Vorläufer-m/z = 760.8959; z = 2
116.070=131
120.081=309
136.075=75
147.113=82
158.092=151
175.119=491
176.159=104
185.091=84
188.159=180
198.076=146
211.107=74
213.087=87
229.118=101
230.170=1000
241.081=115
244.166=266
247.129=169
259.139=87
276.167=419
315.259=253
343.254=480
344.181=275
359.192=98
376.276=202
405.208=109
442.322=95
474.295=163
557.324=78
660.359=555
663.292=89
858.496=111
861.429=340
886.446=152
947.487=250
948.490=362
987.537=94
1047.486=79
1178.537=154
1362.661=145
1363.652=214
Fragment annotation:
cleaved tag 230.170
b4 660.359
y1 175.119
b1 343.254
y2 276.167
y7 861.429
a1 315.259
b2 474.295
y10 1178.537
y1-NH3 158.092
b6 858.496
y3 405.208
int. VE 229.118
b7 987.537
y5 663.292
y2-NH3 259.139
y9 1047.486
int. VE-H2O 211.107
Peptide call: (+229.16)-LMADVVEEETR
How sure: 99%
PTMs: a TMT 6/10/11-plex tag on the N-terminus
Precursor error: +1.1 ppm
Protein: mRNA-decapping enzyme 1A (DCP1A, Q9NPI6)
Protein positions: 121-131
Order not shown by the fragments: A3-D4

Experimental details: The sample comes from Homo sapiens. Conditions of this sample: strain: KKU-100; material: biliary tract cancer cells; extract: whole proteome. Peptides were generated by digestion with trypsin. Measurements were performed with Q Exactive as the instrument.